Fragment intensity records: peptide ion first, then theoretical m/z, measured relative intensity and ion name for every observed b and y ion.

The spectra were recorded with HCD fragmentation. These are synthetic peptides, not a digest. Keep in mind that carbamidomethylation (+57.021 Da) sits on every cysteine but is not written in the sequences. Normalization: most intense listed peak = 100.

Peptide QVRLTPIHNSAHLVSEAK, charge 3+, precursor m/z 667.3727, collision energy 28
147.113 38 y1
218.150 100 y2
348.214 8 b6++
392.222 6 y7++
434.225 29 y4
471.256 4 y9++
473.285 65 b8++
528.278 27 y10++
530.307 53 b9++
533.293 19 y5
573.823 44 b10++
596.807 81 y11++
598.367 16 b5
609.341 45 b11++
646.377 21 y6
677.871 67 b12++
734.413 43 b13++
783.436 36 y7
783.947 48 b14++
808.504 100 b7
827.463 21 b15++
854.473 21 y8
891.984 87 b16++
927.503 35 b17++
936.526 7 y17++
941.505 46 y9
945.563 7 b8
1055.548 55 y10
1192.607 7 y11
1217.675 6 b11

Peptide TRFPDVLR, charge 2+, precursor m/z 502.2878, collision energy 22
175.119 29 y1
258.156 10 b2
387.271 100 y3
405.224 3 b3
599.351 8 y5
617.304 89 b5
716.373 5 b6
746.420 27 y6
829.457 22 b7

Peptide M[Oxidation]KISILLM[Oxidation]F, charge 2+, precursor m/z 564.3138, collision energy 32
166.086 68 y1
276.138 18 b2
313.122 69 y2
351.715 10 b6++
389.222 26 b3
426.206 16 y3
589.338 27 b5
702.422 100 b6
815.506 51 b7

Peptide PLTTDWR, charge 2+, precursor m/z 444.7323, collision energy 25
175.119 2 y1
211.144 30 b2
312.192 7 b3
339.664 1 y5++
361.198 57 y2
396.206 1 y6++
413.239 1 b4
476.225 3 y3
528.266 15 b5
577.273 12 y4
678.321 100 y5
791.405 35 y6

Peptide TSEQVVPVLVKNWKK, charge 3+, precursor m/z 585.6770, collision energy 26
147.113 13 y1
189.087 38 b2
275.208 2 y2
318.130 7 b3
401.750 2 y6++
446.188 11 b4
458.292 2 y7++
545.257 7 b5
556.353 100 y9++
575.330 5 y4
605.887 66 y10++
644.325 5 b6
655.421 67 y11++
703.425 5 y5
719.451 59 y12++
783.972 56 y13++
802.493 5 y6
827.488 17 y14++
840.446 2 b8
915.577 5 y7
1014.646 2 y8
1111.699 28 y9
1210.767 2 y10

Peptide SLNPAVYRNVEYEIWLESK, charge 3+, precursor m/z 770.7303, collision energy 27
147.113 1 y1
201.123 20 b2
234.145 9 y2
315.166 9 b3
331.679 1 y5++
363.187 5 y3
388.221 1 y6++
412.219 1 b4
476.271 7 y4
483.256 1 b5
508.270 1 b9++
534.274 1 y8++
582.325 1 b6
622.325 1 b11++
662.351 13 y5
705.351 1 y11++
745.388 1 b7
768.378 1 b13++
775.435 6 y6
783.402 2 y12++
864.933 15 y13++
904.477 5 y7
914.467 15 y14++
949.986 13 y15++
974.502 1 b16++
998.512 100 y16++
1015.532 1 b9
1055.534 35 y17++
1067.541 8 y8
1114.600 1 b10
1196.583 4 y9
1243.643 1 b11

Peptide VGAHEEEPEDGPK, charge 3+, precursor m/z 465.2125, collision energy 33
147.113 8 y1
157.097 7 b2
244.166 13 y2
301.187 71 y3
312.143 6 b6++
321.658 38 y6++
365.193 7 b4
376.664 7 b7++
416.214 26 y4
425.190 5 b8++
494.236 10 b5
545.257 19 y5
583.752 54 y10++
619.270 11 y11++
623.278 17 b6
642.309 93 y6
647.781 100 y12++
752.321 22 b7
771.352 12 y7
900.395 19 y8
1029.437 27 y9

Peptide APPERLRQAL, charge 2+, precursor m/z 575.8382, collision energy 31
132.102 17 y1
169.097 87 b2
203.139 14 y2
378.746 67 y6++
410.743 54 b7++
474.772 41 b8++
491.793 31 y8++
510.291 58 b9++
540.320 100 y9++
600.383 24 y5
820.479 13 b7
982.579 54 y8

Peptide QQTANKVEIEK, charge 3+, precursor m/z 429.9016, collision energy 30
147.113 100 y1
257.124 46 b2
276.155 16 y2
389.239 17 y3
430.248 42 y7++
465.766 22 y8++
516.290 29 y9++
518.282 33 y4
617.350 38 y5
745.445 7 y6
859.488 6 y7
930.525 18 y8

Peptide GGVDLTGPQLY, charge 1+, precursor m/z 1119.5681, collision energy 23
423.224 2 y3
520.277 63 y4
543.277 6 b6
577.298 70 y5
600.299 7 b7
678.346 37 y6
697.352 3 b8
791.430 13 y7
825.410 27 b9
906.457 8 y8
938.494 100 b10